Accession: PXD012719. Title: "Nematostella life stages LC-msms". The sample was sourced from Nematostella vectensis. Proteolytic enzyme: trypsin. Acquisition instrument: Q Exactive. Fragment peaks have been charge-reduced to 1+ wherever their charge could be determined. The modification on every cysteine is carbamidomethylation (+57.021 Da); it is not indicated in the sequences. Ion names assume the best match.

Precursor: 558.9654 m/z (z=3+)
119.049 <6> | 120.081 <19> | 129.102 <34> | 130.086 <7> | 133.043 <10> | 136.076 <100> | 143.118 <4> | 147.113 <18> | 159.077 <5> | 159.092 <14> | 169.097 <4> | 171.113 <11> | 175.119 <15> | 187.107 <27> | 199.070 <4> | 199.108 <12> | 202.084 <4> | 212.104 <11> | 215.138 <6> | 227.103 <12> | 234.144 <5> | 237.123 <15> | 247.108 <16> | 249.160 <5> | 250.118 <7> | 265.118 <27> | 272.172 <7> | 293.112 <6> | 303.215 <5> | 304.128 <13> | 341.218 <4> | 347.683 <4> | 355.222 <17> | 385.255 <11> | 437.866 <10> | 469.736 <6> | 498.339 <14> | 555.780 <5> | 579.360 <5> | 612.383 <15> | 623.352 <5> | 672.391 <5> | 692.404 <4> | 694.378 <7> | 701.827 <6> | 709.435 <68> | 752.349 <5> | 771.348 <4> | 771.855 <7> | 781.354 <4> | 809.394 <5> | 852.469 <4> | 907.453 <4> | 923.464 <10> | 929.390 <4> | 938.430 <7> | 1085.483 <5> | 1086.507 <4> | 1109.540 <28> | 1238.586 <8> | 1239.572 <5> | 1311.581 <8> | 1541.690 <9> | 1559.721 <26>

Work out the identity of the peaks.
175.119 y1
272.172 y2
385.255 y3
498.339 y4
612.383 y5
709.435 y6
355.222 y6²⁺
692.404 y6-NH3
341.218 int. NIL
133.043 Imm-C(cam)
136.076 Imm-Y

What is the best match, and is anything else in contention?
LKQICCYPNILPR (confident, 99%)

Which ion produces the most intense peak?
The peak at m/z 136.076 is the ion Imm-Y, which here means the immonium ion of tyrosine.

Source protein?
Galaxin-like repeats domain-containing protein (NEMVEDRAFT_v1g153189, A8DV00), residues 127 to 139.

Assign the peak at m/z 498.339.
m/z 498.339 is labelled y4, which refers to the last 4 residues (ILPR), charge 1+.

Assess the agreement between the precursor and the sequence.
Calc. m/z 558.9655, error -0.1 ppm.